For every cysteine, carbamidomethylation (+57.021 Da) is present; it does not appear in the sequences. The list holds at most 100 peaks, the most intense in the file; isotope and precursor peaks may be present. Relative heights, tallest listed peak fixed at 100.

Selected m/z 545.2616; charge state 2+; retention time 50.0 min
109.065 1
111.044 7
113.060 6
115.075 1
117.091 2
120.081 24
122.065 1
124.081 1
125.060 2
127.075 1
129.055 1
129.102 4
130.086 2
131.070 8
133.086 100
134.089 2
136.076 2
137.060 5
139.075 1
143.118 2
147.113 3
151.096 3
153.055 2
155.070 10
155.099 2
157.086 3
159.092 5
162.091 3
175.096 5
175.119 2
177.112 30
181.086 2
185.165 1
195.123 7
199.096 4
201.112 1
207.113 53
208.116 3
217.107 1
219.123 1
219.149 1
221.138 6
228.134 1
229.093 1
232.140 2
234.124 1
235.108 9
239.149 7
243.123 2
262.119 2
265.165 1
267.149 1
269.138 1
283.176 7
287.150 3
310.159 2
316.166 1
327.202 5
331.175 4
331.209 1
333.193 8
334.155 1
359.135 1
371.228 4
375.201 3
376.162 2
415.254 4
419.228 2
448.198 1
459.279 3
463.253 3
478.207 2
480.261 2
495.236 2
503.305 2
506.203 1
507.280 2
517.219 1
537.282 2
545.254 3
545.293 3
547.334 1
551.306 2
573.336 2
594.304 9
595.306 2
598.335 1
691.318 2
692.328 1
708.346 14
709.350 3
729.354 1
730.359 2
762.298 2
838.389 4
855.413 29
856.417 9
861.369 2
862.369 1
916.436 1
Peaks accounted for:
mz,ion
120.081,immonium F
129.102,y1-H2O+
130.086,y1-NH3+
147.113,y1+
159.092,immonium W
207.113,a2+
208.116,a2+ isotope
229.093,internal NGG
235.108,b2+
262.119,internal GGF
316.166,y2-NH3+
333.193,y2+
376.162,internal FNGG
448.198,internal GGFW
478.207,b4-H2O+
480.261,y3+
537.282,y4+
594.304,y5+
595.306,y5+ isotope
691.318,y6-NH3+
692.328,y6-NH3+ isotope
708.346,y6+
709.350,y6+ isotope
838.389,y7-NH3+
855.413,y7+
856.417,y7+ isotope
Hits:
- SFFNGGFWK [99%]
Modified residues: none
Formula: C55H68N12O12
Calculated monoisotopic mass: 1088.5080 Da
Precursor mass error: +0.6 ppm
Intensity explained: 38%
Species: Drosophila melanogaster

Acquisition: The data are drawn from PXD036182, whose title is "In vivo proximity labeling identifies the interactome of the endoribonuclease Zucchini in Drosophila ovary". In terms of species, the sample is from Drosophila melanogaster. The sample: material: ovary; extract: streptavidin-enriched biotinylated peptides. Protease for the digest: trypsin. Acquisition details: instrument Orbitrap Eclipse, fragmentation HCD.